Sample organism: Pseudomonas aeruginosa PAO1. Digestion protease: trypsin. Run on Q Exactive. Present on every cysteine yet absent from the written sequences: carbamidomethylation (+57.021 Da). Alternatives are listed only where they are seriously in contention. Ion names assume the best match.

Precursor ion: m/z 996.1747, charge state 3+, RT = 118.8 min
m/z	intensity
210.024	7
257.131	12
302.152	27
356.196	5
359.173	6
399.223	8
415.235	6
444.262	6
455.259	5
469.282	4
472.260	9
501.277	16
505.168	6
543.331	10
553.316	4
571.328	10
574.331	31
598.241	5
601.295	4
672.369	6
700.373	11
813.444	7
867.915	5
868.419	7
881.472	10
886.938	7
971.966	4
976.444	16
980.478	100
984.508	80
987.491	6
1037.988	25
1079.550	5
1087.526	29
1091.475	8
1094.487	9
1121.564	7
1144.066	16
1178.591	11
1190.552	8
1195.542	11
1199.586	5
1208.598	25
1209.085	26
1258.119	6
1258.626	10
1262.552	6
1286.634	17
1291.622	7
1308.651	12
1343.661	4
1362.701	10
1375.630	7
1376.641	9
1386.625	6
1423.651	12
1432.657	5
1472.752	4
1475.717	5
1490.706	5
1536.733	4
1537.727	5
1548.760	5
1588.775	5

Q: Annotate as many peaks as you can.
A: 302.152 [b(3)], 399.223 [internal LGVE], 415.235 [b(4)], 444.262 [a(5)], 472.260 [b(5)], 543.331 [a(6)], 553.316 [b(6)-H2O], 571.328 [b(6)], 574.331 [y(6)], 598.241 [internal PQGEAD], 672.369 [a(7)], 700.373 [b(7)], 813.444 [b(8)], 867.915 [y(18)^2+], 868.419 [y(18)^2+ 13C], 971.966 [y(20)-NH3^2+], 980.478 [y(20)^2+], 984.508 [y(10)], 1037.988 [y(21)^2+], 1087.526 [y(22)^2+], 1121.564 [y(11)], 1144.066 [y(23)^2+], 1178.591 [y(12)], 1199.586 [y(24)-H2O^2+], 1208.598 [y(24)^2+], 1258.119 [y(25)^2+], 1258.626 [y(25)^2+ 13C], 1286.634 [y(26)^2+], 1362.701 [y(14)], 1548.760 [y(16)]

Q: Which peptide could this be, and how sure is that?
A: {"GLMLGVEIVDPQGEADALGHPPTDGALASR": 0.99}

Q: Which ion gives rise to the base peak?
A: m/z 980.478 is labelled y(20)^2+, which refers to the last 20 residues (PQGEADALGHPPTDGALASR), charge 2+.